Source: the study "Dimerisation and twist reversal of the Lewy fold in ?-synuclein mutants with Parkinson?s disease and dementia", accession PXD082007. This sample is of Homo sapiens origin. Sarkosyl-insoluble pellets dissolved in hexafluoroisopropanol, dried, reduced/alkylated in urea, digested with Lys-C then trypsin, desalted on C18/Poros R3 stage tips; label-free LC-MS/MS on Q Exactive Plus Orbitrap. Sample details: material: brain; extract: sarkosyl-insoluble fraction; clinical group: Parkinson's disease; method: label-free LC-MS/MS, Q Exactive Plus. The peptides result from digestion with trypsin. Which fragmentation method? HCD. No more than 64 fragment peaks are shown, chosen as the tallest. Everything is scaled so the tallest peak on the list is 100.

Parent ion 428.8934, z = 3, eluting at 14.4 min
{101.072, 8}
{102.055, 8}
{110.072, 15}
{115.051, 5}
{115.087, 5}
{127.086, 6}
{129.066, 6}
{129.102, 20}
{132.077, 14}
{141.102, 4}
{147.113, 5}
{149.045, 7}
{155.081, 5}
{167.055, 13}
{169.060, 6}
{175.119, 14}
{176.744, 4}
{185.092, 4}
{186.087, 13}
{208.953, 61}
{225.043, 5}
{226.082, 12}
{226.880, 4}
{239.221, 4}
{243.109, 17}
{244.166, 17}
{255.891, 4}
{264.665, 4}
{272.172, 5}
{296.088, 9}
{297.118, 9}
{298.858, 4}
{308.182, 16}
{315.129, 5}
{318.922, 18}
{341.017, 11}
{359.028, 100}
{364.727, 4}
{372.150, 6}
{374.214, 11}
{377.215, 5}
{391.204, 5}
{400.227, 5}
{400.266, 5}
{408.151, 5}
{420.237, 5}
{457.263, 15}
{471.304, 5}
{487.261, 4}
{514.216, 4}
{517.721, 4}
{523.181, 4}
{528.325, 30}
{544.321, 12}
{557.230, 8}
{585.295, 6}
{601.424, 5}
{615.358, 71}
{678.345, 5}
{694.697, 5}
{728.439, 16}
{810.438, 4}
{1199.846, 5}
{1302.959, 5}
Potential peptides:
1. NQEGQISGARPK | 0.99
Modifications: none
Chemical formula: C52H89N19O19
Precursor mass error: +0.1 ppm
Intensity explained: 40%
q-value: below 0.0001
Source protein: BTB/POZ domain-containing protein 8 (BTBD8, Q5XKL5)
Location: 683-694
Neutral mass: 1283.658 Da
Annotation:
101.072: immonium Q
102.055: immonium E
129.102: y1-H2O
147.113: y1
226.082: b2-NH3
243.109: b2
244.166: y2
264.665: y5++
297.118: QEG-H2O internal
308.182: y6++
315.129: QEG internal
364.727: y7++
372.150: b3
400.266: y3
420.237: y8-NH3++
457.263: y9++
471.304: y4
528.325: y5
557.230: b5
615.358: y6
728.439: y7